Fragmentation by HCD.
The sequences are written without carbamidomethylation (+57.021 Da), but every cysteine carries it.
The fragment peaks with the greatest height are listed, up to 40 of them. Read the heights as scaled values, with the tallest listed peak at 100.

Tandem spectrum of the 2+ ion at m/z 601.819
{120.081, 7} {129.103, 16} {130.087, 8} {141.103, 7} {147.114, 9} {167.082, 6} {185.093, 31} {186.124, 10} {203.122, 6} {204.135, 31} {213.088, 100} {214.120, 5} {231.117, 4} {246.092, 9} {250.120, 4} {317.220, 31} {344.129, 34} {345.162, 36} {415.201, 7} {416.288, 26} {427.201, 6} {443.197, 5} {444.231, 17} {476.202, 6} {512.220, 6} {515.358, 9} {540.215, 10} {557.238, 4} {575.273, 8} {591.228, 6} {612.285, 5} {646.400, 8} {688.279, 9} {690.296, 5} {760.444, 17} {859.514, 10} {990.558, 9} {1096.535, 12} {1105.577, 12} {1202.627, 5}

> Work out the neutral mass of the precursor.
1201.623 Da, calculated as (m/z − 1.00728) × 2.

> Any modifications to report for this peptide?
Modifications to report: none.

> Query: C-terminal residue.
It is lysine (K).

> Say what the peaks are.
129.10 y1-H2O+; 130.09 y1-NH3+; 147.11 y1+; 185.09 a2+; 186.12 y2-H2O+; 203.12 MV-CO internal; 204.14 y2+; 213.09 b2+; 214.12 VN internal; 231.12 MV internal; 246.09 NM internal; 317.22 y3+; 344.13 b3+; 345.16 MVN internal; 415.20 a4+; 416.29 y4+; 443.20 b4+; 444.23 VNMV internal; 476.20 MVNM internal; 515.36 y5+; 540.22 b5-NH3+; 557.24 b5+; 646.40 y6+; 688.28 b6+; 760.44 y7+; 859.51 y8+; 990.56 y9+; 1105.58 y10+; 1202.63 precursor+

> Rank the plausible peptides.
PDMVNMVVLGK
Confidence in the match: high

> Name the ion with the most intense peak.
m/z 213.088 is identified as b2+, representing the first 2 residues (PD), charge 1+.

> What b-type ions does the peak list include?
b2, b3, b4, b5 and b6.

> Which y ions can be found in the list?
y1, y2, y3, y4, y5, y6, y7, y8, y9 and y10.

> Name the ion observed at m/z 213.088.
The m/z 213.088 peak is b2+, meaning the first 2 residues (PD), charge 1+.